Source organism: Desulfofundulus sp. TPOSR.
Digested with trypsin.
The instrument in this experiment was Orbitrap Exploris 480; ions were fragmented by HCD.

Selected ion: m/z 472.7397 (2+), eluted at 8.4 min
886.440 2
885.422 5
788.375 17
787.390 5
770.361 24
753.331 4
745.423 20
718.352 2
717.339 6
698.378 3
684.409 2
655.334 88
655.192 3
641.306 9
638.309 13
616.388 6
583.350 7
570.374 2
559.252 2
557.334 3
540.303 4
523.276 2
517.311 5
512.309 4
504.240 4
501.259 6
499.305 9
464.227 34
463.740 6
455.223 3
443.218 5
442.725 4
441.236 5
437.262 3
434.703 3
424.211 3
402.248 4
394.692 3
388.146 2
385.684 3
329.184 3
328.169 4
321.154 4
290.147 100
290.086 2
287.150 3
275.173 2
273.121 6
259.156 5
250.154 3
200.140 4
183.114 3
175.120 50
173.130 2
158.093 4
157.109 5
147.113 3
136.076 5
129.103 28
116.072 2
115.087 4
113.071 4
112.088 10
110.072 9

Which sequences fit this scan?
RFHVDDR
Assignment confidence: 99%
Not ruled out: none

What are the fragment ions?
110.072 Imm-H; 112.088 Imm-R-17; 157.109 y1-18; 158.093 y1-17; 175.120 y1; 273.121 y2-17; 287.150 b2-17; 290.147 y2; 321.154 y5^2; 328.169 b5^2; 385.684 b6^2; 388.146 y3-17; 394.692 y6^2; 424.211 b3-17; 441.236 b3; 463.740 prec-18^2; 464.227 prec-17^2; 504.240 y4; 512.309 a4; 523.276 b4-17; 540.303 b4; 638.309 b5-17; 641.306 y5; 655.334 b5; 753.331 b6-17; 770.361 b6; 788.375 y6